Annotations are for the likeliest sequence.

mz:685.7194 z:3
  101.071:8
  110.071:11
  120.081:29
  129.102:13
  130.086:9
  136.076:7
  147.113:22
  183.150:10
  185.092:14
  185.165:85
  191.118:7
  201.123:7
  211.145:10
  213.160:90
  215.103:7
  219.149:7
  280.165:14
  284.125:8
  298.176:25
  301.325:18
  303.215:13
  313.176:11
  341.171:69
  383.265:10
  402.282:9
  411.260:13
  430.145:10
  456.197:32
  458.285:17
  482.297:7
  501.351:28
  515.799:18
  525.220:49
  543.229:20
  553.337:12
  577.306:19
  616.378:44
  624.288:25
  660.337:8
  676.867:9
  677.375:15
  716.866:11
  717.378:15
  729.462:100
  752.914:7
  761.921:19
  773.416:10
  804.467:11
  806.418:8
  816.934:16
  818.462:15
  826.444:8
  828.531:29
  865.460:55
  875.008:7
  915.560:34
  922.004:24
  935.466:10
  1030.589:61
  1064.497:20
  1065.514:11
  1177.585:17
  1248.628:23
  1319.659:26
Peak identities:
  147.113 y1 +K
  677.375 y5
  806.418 y6 +E
  935.466 y7 +E
  1064.497 y8 +E
  1177.585 y9 +L
  1248.628 y10 +A
  1319.659 y11 +A
  660.337 y11(2+)
  716.866 y12(2+) +L
  773.416 y13(2+) +L
  816.934 y14(2+) +S
  865.460 y15(2+) +P
  577.306 y15(3+)
  922.004 y16(2+) +L
  213.160 b2 +LV
  129.102 y1-H2O
  130.086 y1-NH3
  185.165 a2
  280.165 int LPS-H2O
  298.176 int LPS
  411.260 int LPSL
  482.297 int PSLLA
  553.337 int PSLLAA
Ranked matches:
1. LVLPSLLAALEEESWRTK - 0.99
Monoisotopic mass: 2054.1412 Da
Mass error: -2.3 ppm
Share of listed intensity explained: 40%
Protein: Stalled ribosome sensor GCN1 (Gcn1, E9PVA8)
Taxon: Mus musculus
Measured neutral mass: 2054.136 Da
Order not shown by the fragments: L1-V2, S14-T17

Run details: The sample was prepared from Mus musculus. Sample conditions: strain: C57BL/10J; extract: SDS lysate, MED FASP LysC and trypsin digest. The digestion used trypsin. Mass spectrometer: Q Exactive HF. Fragmentation method: HCD.